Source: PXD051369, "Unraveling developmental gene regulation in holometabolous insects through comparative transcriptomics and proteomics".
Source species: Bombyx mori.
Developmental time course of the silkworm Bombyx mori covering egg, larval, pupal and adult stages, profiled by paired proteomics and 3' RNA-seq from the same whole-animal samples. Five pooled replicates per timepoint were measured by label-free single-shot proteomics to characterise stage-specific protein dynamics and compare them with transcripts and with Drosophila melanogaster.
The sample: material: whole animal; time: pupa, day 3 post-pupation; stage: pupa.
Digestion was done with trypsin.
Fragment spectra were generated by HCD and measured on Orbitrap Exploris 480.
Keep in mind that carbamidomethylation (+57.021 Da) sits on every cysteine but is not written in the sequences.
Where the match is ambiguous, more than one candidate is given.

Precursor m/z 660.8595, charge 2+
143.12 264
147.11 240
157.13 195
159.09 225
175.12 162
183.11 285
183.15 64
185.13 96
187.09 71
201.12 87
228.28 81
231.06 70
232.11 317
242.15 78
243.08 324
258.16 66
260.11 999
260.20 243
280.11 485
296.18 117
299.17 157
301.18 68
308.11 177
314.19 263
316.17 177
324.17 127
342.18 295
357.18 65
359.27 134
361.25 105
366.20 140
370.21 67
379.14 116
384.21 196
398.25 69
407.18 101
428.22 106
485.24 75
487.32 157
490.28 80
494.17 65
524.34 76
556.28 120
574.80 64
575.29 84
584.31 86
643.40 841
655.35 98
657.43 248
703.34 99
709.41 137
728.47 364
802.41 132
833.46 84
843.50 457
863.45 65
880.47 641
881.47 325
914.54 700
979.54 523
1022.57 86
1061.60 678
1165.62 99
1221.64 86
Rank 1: VCFADAGLQVIK [90%]
Elemental formula: C59H97N15O17S | Calculated mass: 1319.6908 Da | Share of listed intensity explained: 40% | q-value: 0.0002
Marked peaks:
260.11  b2
914.54  y9
1061.60  y10
843.50  y8
728.47  y7
232.11  a2
657.43  y6
260.20  y2
147.11  y1
487.32  y4
299.17  internal GLQ
359.27  y3
379.14  internal CFA
407.18  b3
1221.64  y11
242.15  internal AGL
370.21  internal AGLQ
357.18  internal DAGL
494.17  internal CFAD